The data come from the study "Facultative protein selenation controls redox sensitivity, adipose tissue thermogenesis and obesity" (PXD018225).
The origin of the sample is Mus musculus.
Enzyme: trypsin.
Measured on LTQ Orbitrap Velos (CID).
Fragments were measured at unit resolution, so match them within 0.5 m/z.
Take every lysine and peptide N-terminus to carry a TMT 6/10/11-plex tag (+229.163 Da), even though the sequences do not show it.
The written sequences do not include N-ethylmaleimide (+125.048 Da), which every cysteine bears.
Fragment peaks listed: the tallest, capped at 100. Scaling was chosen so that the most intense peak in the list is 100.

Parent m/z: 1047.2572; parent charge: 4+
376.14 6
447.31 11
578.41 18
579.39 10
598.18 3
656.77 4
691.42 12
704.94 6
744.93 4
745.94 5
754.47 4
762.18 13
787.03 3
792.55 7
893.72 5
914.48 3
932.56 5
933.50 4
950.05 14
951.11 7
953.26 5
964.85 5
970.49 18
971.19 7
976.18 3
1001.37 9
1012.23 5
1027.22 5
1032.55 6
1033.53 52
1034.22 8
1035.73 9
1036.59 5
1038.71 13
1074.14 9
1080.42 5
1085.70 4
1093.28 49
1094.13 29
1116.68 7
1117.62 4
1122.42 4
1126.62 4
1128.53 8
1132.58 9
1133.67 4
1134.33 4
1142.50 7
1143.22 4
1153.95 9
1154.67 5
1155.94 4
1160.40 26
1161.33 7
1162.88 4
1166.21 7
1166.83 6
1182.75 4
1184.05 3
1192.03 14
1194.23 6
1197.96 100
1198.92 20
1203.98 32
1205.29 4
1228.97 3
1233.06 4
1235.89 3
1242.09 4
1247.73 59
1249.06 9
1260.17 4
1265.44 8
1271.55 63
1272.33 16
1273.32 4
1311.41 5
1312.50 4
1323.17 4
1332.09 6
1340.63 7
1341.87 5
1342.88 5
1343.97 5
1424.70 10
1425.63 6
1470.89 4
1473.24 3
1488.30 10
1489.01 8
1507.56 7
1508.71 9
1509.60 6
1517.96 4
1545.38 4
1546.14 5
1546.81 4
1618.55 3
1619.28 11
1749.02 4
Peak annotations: 447.31 -> y2, 578.41 -> y3, 691.42 -> y4, 792.55 -> y5, 1154.67 -> y9, 1001.37 -> y17^2, 1034.22 -> b6, 1093.28 -> b17^2, 1488.30 -> b24^2, 1545.38 -> b26^2, 932.56 -> y7-H2O, 1132.58 -> b18-H2O^2
ID: CWSSDTYNPVPGVMHGVPSSNNYQGGFGTTLMAK, probability 0.99
Mods: only the fixed ones
Formula: C179[13C]8H279N45[15N]2O56S3
Calculated mass: 4184.9800 Da
Organism: Mus musculus
Neutral mass: 4185.000 Da